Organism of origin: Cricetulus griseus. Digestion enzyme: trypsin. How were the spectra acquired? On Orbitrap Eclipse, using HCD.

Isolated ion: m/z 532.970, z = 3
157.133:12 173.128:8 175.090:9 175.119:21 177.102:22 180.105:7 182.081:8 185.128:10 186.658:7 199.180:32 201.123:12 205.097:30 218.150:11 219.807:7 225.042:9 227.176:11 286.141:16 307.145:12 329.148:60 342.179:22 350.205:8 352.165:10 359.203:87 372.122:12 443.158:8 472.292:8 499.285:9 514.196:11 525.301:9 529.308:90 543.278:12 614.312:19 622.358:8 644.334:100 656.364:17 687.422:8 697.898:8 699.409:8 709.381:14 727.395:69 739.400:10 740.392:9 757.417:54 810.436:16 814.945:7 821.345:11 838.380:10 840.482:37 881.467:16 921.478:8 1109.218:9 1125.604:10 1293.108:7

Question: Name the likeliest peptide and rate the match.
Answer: LDKDAIAILDGIPSR
Conf.: 99%

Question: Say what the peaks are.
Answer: 157.133 is internal AI-CO, 175.119 is y1+, 180.105 is y3++, 185.128 is internal AI, 199.180 is internal IL-CO, 201.123 is a2+, 227.176 is internal IL, 286.141 is internal LDG, 342.179 is y3-NH3+, 359.203 is y3+, 472.292 is y4+, 529.308 is y5+, 543.278 is b5+, 644.334 is y6+, 656.364 is b6+, 709.381 is b7-H2O+, 727.395 is b7+, 739.400 is y7-H2O+, 740.392 is y7-NH3+, 757.417 is y7+, 840.482 is b8+, 1125.604 is b11+

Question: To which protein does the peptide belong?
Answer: Anaphase-promoting complex subunit 7 (Anapc7, G3H237), residues 117 to 131.